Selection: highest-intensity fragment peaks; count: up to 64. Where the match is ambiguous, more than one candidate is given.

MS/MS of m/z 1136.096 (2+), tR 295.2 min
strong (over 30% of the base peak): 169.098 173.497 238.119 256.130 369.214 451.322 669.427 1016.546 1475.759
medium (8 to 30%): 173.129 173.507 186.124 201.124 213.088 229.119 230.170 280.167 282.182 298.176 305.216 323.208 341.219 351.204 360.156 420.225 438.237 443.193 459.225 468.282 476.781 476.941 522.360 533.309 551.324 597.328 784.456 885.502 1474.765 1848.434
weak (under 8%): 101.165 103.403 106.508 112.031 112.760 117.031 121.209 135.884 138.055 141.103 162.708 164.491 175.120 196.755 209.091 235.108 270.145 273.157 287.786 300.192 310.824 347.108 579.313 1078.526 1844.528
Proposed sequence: SLPASLVEPDFVMTDFAK(tmtpro), probability 99%
PTMs: a TMTpro tag on K18; Elemental formula: C98[13C]7H164N20[15N]2O31S; Calculated monoisotopic mass: 2270.1829 Da; Share of listed intensity explained: 59%; Backbone bonds with an ion: 10 of 17; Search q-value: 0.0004; Precursor neutral mass: 2270.177 Da
Annotation:
a_2 173.129
b_2 201.124
PAS-H2O internal 238.119
PAS internal 256.130
b_3-H2O 280.167
LPA internal 282.182
b_3 298.176
SLV internal 300.192
tag ion 305.216
a_4 341.219
b_4-H2O 351.204
PDF internal 360.156
b_4 369.214
b_5-H2O 438.237
y_1 451.322
PDFV internal 459.225
PASLV internal 468.282
y_2 522.360
b_6-H2O 551.324
PASLVE internal 597.328
y_3 669.427
y_4 784.456
y_5 885.502
y_6 1016.546
y_10 1474.765
y_10 13C 1475.759

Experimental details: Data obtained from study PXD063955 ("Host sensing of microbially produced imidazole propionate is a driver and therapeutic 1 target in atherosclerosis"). Sample source (organism): Mus musculus. The digest was prepared with trypsin. Acquired on Orbitrap Fusion with HCD.